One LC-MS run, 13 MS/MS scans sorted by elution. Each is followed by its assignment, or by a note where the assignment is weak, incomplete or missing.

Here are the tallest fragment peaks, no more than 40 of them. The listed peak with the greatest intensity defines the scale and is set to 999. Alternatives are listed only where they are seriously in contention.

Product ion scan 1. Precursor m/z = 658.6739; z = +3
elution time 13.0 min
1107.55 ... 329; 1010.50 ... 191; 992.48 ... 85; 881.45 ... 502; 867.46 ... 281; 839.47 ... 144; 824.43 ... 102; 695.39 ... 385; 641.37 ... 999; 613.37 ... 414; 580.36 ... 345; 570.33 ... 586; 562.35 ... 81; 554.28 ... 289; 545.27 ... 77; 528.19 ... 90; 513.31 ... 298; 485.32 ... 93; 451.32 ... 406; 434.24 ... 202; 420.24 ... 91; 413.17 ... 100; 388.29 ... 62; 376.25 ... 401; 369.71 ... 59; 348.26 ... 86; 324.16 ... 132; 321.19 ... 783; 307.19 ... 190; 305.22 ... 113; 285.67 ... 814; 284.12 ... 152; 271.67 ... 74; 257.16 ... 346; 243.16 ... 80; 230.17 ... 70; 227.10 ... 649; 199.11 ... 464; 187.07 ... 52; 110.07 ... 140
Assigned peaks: 451.32 is y(1), 580.36 is y(2), 695.39 is y(3), 824.43 is y(4), 881.45 is y(5), 1010.50 is y(6), 1107.55 is y(7), 554.28 is y(7)²⁺, 376.25 is b(1), 513.31 is b(2), 257.16 is b(2)²⁺, 570.33 is b(3), 285.67 is b(3)²⁺, 641.37 is b(4), 321.19 is b(4)²⁺, 369.71 is b(5)²⁺, 867.46 is b(6), 434.24 is b(6)²⁺, 562.35 is y(2)-H2O, 992.48 is y(6)-H2O, 545.27 is y(7)-H2O²⁺, 348.26 is a(1), 485.32 is a(2), 613.37 is a(4), 839.47 is a(6), 187.07 is internal EG, 199.11 is internal PE-CO, 227.10 is internal PE, 284.12 is internal PEG, 324.16 is internal PEP, 413.17 is internal EPEG, 528.19 is internal PEGED, 110.07 is imm. H, 305.22 is whole tag
Sequence: (+304.21)-AHGAPEPEGEDEK(+304.21)
Reliability: 0.99
Formula: C72[13C]14H134N18[15N]4O30
Share of listed intensity explained: 95%
Source protein: NF-kappa-B inhibitor beta (NFKBIB, Q15653)
Residues the ladder does not order: none

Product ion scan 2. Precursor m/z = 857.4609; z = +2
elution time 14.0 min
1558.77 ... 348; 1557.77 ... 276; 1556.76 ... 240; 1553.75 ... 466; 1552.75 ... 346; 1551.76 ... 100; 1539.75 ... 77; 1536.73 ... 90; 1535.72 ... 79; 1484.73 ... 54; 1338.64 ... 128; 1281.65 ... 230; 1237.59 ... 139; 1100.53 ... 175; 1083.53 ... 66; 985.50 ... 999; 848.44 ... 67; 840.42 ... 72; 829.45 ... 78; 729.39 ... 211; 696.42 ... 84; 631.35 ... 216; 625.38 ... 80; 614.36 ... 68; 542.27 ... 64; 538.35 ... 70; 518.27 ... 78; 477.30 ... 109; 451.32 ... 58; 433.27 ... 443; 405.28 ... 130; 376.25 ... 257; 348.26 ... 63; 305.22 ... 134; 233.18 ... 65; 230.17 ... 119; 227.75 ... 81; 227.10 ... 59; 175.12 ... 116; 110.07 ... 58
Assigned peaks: 451.32 is y(1), 538.35 is y(2), 625.38 is y(3), 696.42 is y(4), 1083.53 is y(7), 542.27 is y(7)²⁺, 1281.65 is y(9), 433.27 is b(1), 614.36 is b(3)-NH3, 405.28 is a(1), 848.44 is precursor-H2O²⁺, 305.22 is whole tag
Sequence: (+304.21)-QPTEEEASSK(+304.21)
Reliability: 0.99
Formula: C60[13C]14H122N14[15N]4O27
Share of listed intensity explained: 23%
Source protein: Splicing factor 3A subunit 1 (SF3A1, Q15459)
Residues the ladder does not order: P2-T3

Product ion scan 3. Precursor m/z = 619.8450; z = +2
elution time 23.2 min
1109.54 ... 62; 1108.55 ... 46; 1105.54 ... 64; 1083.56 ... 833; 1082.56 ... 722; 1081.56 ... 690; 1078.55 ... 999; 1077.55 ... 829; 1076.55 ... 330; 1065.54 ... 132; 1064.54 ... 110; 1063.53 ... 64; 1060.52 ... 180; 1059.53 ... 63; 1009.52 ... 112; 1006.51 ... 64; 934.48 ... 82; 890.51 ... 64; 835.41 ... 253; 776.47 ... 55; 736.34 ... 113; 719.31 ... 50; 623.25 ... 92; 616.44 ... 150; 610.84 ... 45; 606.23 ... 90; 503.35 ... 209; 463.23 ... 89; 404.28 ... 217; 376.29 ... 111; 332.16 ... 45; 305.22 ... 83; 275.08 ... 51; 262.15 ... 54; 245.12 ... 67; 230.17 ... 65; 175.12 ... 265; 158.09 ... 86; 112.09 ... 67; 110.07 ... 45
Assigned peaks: 175.12 is y(1), 262.15 is y(2), 463.23 is y(5), 623.25 is y(6), 736.34 is y(7), 835.41 is y(8), 404.28 is b(1), 503.35 is b(2), 616.44 is b(3), 776.47 is b(4), 890.51 is b(6), 158.09 is y(1)-NH3, 245.12 is y(2)-NH3, 332.16 is y(3)-NH3, 606.23 is y(6)-NH3, 719.31 is y(7)-NH3, 376.29 is a(1), 610.84 is precursor-H2O²⁺, 275.08 is internal C(+57.02)GG, 112.09 is imm. R-NH3, 305.22 is whole tag
Sequence: (+304.21)-VVLC(+57.02)GGSSR
Reliability: 0.99
Formula: C45[13C]7H92N14[15N]2O16S
Share of listed intensity explained: 29%
Source protein: Heat shock 70 kDa protein 14 (HSPA14, Q0VDF9)
Residues the ladder does not order: none

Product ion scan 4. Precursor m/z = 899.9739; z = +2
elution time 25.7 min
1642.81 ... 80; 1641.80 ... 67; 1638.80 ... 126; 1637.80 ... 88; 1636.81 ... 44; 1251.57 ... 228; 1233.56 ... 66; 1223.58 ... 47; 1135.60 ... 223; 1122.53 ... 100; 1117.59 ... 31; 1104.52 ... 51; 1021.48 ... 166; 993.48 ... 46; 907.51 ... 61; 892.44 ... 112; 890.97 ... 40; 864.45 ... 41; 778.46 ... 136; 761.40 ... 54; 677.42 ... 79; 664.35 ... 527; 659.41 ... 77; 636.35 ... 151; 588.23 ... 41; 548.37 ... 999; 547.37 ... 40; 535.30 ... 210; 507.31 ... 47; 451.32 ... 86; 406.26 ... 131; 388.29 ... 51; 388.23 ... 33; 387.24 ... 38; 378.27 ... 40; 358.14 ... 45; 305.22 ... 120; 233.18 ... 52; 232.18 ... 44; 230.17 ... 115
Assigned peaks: 451.32 is y(1), 548.37 is y(2), 677.42 is y(3), 778.46 is y(4), 907.51 is y(5), 1135.60 is y(7), 406.26 is b(1), 535.30 is b(2), 664.35 is b(3), 761.40 is b(4), 892.44 is b(5), 1021.48 is b(6), 1122.53 is b(7), 1251.57 is b(8), 659.41 is y(3)-H2O, 1117.59 is y(7)-H2O, 1104.52 is b(7)-H2O, 1233.56 is b(8)-H2O, 378.27 is a(1), 507.31 is a(2), 636.35 is a(3), 864.45 is a(5), 993.48 is a(6), 1223.58 is a(8), 890.97 is precursor-H2O²⁺, 358.14 is internal EPM, 588.23 is internal PMETE, 305.22 is whole tag
Sequence: (+304.21)-TEEPMETEPK(+304.21)
Reliability: 0.99
Formula: C65[13C]14H129N13[15N]4O27S
Share of listed intensity explained: 84%
Source protein: Chromodomain-helicase-DNA-binding protein 4 (CHD4, Q14839)
Residues the ladder does not order: none

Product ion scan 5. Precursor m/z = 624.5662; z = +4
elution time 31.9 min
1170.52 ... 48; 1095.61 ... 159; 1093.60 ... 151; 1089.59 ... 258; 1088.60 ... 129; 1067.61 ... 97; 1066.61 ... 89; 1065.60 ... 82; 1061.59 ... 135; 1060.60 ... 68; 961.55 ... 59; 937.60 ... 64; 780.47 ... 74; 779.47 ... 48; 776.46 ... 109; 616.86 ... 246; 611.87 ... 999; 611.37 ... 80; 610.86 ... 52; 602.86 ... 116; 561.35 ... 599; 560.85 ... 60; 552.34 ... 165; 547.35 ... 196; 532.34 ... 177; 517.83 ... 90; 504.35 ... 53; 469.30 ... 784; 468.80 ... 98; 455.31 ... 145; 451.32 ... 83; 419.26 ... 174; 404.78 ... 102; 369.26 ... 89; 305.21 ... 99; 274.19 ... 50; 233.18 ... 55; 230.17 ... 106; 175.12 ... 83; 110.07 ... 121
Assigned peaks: 175.12 is y(1), 274.19 is y(2), 419.26 is b(1), 532.34 is b(2), 504.35 is a(2), 110.07 is imm. H, 305.21 is whole tag
Sequence: (+304.21)-NIVQSTEHLHEDNGDVEVR
Reliability: 0.60

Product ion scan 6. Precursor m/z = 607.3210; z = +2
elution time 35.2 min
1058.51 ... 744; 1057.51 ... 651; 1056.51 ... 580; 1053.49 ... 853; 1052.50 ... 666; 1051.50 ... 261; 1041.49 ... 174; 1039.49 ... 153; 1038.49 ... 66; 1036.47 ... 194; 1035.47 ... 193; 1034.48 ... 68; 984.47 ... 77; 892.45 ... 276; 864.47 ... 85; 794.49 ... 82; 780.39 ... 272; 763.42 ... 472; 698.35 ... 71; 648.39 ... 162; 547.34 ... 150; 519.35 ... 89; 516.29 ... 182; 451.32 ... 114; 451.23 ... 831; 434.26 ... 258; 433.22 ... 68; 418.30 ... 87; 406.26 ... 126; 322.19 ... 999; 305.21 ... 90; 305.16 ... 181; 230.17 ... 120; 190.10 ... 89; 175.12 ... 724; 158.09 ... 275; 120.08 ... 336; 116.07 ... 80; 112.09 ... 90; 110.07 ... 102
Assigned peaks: 175.12 is y(1), 322.19 is y(2), 451.23 is y(3), 780.39 is y(6), 434.26 is b(1), 547.34 is b(2), 648.39 is b(3), 763.42 is b(4), 892.45 is b(5), 158.09 is y(1)-NH3, 305.16 is y(2)-NH3, 433.22 is y(3)-H2O, 406.26 is a(1), 519.35 is a(2), 864.47 is a(5), 112.09 is imm. R-NH3, 120.08 is imm. F, 305.21 is whole tag
Sequence: (+304.21)-ELTDEFR
Reliability: 0.99
Formula: C47[13C]7H85N11[15N]2O18
Share of listed intensity explained: 49%
Source protein: Acyl-CoA (8-3)-desaturase (FADS1, O60427)
Residues the ladder does not order: none

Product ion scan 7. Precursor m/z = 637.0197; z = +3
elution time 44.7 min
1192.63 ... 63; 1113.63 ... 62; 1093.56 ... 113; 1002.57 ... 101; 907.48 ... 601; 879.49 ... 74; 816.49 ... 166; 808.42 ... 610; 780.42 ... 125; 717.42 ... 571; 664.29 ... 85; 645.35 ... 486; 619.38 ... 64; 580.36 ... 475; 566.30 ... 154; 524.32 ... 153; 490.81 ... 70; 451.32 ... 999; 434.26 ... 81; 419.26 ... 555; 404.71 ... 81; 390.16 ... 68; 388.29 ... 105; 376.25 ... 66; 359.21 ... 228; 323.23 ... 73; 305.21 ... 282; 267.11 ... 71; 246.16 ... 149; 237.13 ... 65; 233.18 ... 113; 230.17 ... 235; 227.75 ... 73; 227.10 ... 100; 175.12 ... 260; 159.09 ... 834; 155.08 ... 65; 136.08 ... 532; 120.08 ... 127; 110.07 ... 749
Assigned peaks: 451.32 is y(1), 580.36 is y(2), 717.42 is y(3), 359.21 is y(3)²⁺, 816.49 is y(4), 1002.57 is y(5), 419.26 is b(1), 645.35 is b(3), 808.42 is b(4), 907.48 is b(5), 1093.56 is b(6), 1192.63 is b(7), 780.42 is a(4), 879.49 is a(5), 227.10 is internal PE, 237.13 is internal VH, 267.11 is internal HE, 390.16 is internal PEY, 110.07 is imm. H, 136.08 is imm. Y, 159.09 is imm. W, 305.21 is whole tag
Sequence: (+304.21)-NPEYVWVHEK(+304.21)
Reliability: 0.99
Formula: C77[13C]14H135N17[15N]4O23
Share of listed intensity explained: 80%
Source protein: Probable ATP-dependent RNA helicase DDX10 (DDX10, Q13206)
Residues the ladder does not order: P2-E3

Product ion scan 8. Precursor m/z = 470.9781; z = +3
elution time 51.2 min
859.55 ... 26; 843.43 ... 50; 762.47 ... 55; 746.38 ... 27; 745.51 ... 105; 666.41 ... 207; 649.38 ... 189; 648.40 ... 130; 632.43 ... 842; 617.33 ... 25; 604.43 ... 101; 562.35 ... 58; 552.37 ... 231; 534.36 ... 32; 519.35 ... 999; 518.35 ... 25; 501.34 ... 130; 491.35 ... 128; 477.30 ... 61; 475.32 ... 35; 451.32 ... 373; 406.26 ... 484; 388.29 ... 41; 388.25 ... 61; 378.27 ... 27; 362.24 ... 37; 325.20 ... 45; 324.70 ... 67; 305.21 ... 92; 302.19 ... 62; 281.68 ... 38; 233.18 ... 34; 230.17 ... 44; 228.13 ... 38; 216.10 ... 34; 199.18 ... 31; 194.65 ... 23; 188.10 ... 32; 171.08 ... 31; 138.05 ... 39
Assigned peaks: 451.32 is y(1), 552.37 is y(2), 666.41 is y(3), 406.26 is b(1), 519.35 is b(2), 632.43 is b(3), 745.51 is b(4), 859.55 is b(5), 534.36 is y(2)-H2O, 648.40 is y(3)-H2O, 649.38 is y(3)-NH3, 324.70 is y(3)-H2O²⁺, 325.20 is y(3)-NH3²⁺, 762.47 is y(4)-NH3, 501.34 is b(2)-H2O, 378.27 is a(1), 491.35 is a(2), 604.43 is a(3), 188.10 is internal NT-CO, 216.10 is internal NT, 228.13 is internal LN, 305.21 is whole tag
Sequence: (+304.21)-TILLNTK(+304.21)
Reliability: 0.99
Formula: C52[13C]14H117N11[15N]4O17
Share of listed intensity explained: 86%
Source protein: Ras GTPase-activating-like protein IQGAP1 (IQGAP1, P46940)
Residues the ladder does not order: none

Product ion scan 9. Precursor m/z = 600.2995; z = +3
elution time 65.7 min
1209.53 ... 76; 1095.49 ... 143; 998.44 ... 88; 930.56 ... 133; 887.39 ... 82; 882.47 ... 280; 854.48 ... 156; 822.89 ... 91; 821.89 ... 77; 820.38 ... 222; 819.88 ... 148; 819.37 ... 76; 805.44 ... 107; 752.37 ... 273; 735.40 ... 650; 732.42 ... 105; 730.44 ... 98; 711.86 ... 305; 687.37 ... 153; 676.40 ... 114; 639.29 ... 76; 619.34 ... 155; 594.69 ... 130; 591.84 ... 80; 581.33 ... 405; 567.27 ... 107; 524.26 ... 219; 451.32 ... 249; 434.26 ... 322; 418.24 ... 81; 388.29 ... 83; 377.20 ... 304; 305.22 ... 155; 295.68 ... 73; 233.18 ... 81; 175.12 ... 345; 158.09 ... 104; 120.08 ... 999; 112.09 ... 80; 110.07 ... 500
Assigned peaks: 175.12 is y(1), 377.20 is y(3), 639.29 is y(5), 752.37 is y(6), 998.44 is y(8), 1095.49 is y(9), 1209.53 is y(10), 434.26 is b(1), 295.68 is b(2)²⁺, 524.26 is b(6)²⁺, 711.86 is b(9)²⁺, 158.09 is y(1)-NH3, 687.37 is b(3)-NH3, 112.09 is imm. R-NH3, 120.08 is imm. F, 305.22 is whole tag
Sequence: (+304.21)-ERNPMDIFDMAR
Reliability: 0.99
Formula: C70[13C]7H124N20[15N]2O23S2
Share of listed intensity explained: 47%
Source protein: Centrosome and spindle pole-associated protein 1 (CSPP1, Q1MSJ5)
Residues the ladder does not order: M5-D6, F8-D9, M10-A11

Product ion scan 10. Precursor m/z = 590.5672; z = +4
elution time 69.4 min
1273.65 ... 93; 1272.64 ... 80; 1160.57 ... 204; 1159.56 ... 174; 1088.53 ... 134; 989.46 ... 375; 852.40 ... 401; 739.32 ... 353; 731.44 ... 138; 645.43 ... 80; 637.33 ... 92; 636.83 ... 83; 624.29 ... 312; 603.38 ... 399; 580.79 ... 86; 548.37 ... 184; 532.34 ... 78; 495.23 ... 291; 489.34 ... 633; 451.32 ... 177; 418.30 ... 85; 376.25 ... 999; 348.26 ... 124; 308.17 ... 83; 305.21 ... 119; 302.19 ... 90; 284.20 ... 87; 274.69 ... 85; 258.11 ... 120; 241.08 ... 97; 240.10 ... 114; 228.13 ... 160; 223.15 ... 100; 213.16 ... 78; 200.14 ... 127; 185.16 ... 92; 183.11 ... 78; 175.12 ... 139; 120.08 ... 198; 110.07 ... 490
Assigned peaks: 175.12 is y(1), 624.29 is y(5), 739.32 is y(6), 852.40 is y(7), 989.46 is y(8), 495.23 is y(8)²⁺, 1088.53 is y(9), 1159.56 is y(10), 1272.64 is y(11), 636.83 is y(11)²⁺, 376.25 is b(1), 489.34 is b(2), 603.38 is b(3), 731.44 is b(4), 348.26 is a(1), 185.16 is internal VI-CO, 200.14 is internal LN-CO, 213.16 is internal VI, 228.13 is internal LN, 240.10 is internal QE-H2O, 258.11 is internal QE, 284.20 is internal VIA, 308.17 is internal AVH, 110.07 is imm. H, 120.08 is imm. F, 305.21 is whole tag, 637.33 is y(11)²⁺ 13C, 1160.57 is y(10) 13C, 1273.65 is y(11) 13C
Sequence: (+304.21)-ALNQEQVIAVHIDNGFMR
Reliability: 0.99
Formula: C97[13C]7H168N28[15N]2O30S
Share of listed intensity explained: 85%
Source protein: GMP synthase [glutamine-hydrolyzing] (GMPS, P49915)
Residues the ladder does not order: E5-V7, N14-M17

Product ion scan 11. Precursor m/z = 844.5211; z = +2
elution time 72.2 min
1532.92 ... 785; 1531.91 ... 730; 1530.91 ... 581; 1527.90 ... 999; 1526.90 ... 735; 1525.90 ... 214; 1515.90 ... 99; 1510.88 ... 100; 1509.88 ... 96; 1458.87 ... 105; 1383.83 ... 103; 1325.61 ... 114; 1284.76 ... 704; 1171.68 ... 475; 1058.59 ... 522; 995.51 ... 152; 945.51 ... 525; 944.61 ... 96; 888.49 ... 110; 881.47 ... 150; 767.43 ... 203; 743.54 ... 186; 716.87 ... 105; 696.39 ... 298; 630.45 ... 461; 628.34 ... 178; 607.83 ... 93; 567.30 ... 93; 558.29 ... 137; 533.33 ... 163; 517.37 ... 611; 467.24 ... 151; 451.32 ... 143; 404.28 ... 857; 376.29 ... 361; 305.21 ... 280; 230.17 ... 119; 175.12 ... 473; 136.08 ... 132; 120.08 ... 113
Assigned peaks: 175.12 is y(1), 888.49 is y(10), 945.51 is y(11), 1058.59 is y(12), 1171.68 is y(13), 1284.76 is y(14), 404.28 is b(1), 517.37 is b(2), 630.45 is b(3), 743.54 is b(4), 944.61 is b(7), 628.34 is y(7)-NH3, 376.29 is a(1), 305.21 is whole tag
Sequence: (+304.21)-VIIIGSGVSGLAAAR
Reliability: 0.99
Formula: C69[13C]7H135N19[15N]2O21
Share of listed intensity explained: 47%
Source protein: Lysine-specific histone demethylase 1A (KDM1A, O60341)
Residues the ladder does not order: S6-G7, V8-A14

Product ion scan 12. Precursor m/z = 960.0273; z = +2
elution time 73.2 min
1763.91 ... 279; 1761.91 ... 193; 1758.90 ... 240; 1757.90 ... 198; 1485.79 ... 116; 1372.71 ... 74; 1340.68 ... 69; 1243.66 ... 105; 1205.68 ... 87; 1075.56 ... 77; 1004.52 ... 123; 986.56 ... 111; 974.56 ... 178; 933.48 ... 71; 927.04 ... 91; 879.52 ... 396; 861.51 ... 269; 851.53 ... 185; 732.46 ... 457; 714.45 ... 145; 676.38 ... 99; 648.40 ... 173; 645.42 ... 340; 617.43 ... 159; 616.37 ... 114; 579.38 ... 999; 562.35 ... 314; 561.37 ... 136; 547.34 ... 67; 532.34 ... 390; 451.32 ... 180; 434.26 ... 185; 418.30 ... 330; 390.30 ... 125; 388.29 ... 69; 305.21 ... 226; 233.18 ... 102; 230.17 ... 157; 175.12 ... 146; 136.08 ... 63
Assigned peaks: 175.12 is y(1), 616.37 is y(5), 986.56 is y(9), 1243.66 is y(11), 1372.71 is y(12), 1485.79 is y(13), 434.26 is b(1), 547.34 is b(2), 676.38 is b(3), 933.48 is b(5), 1004.52 is b(6), 1075.56 is b(7), 305.21 is whole tag
Sequence: (+304.21)-EIEQEAAVELSQLR
Reliability: 0.99
Formula: C76[13C]7H140N20[15N]2O29
Share of listed intensity explained: 19%
Source protein: Cytochrome b-c1 complex subunit Rieske, mitochondrial (UQCRFS1, P47985)
Residues the ladder does not order: Q4-E5, V8-E9, L10-L13

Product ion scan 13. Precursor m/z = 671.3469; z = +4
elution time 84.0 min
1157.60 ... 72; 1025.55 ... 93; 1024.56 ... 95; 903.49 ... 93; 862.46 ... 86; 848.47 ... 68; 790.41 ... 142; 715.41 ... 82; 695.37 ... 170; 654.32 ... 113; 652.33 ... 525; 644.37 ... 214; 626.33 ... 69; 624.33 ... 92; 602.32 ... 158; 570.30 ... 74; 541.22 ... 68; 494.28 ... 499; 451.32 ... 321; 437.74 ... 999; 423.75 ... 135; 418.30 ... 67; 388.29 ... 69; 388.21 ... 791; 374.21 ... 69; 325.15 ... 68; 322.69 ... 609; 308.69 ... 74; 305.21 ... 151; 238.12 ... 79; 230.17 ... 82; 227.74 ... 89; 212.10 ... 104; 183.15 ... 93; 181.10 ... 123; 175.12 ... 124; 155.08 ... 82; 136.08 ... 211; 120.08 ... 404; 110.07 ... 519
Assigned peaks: 175.12 is y(1), 602.32 is y(6), 715.41 is y(7), 1024.56 is y(10), 652.33 is b(3), 862.46 is b(5), 624.33 is a(3), 110.07 is imm. H, 305.21 is whole tag
Sequence: (+304.21)-MSEPLQSVVDHMATHLGVSPSR
Reliability: 0.90
Formula: C108[13C]7H189N31[15N]2O36S2
Share of listed intensity explained: 23%
Source protein: NFATC2-interacting protein (NFATC2IP, Q8NCF5)
Residues the ladder does not order: M1-E3, P4-L5, Q6-M12, A13-H15, G17-S21

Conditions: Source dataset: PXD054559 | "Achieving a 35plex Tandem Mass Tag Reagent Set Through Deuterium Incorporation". The sample was taken from Homo sapiens. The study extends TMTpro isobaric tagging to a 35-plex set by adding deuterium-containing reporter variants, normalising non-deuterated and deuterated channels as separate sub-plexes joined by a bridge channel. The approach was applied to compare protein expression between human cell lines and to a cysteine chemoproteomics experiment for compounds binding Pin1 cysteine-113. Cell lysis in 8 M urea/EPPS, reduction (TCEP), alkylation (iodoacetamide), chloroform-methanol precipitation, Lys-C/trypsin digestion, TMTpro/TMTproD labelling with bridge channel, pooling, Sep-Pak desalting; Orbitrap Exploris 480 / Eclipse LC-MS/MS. Sample details: material: cells. Proteolysis: trypsin. Spectra were acquired by HCD fragmentation.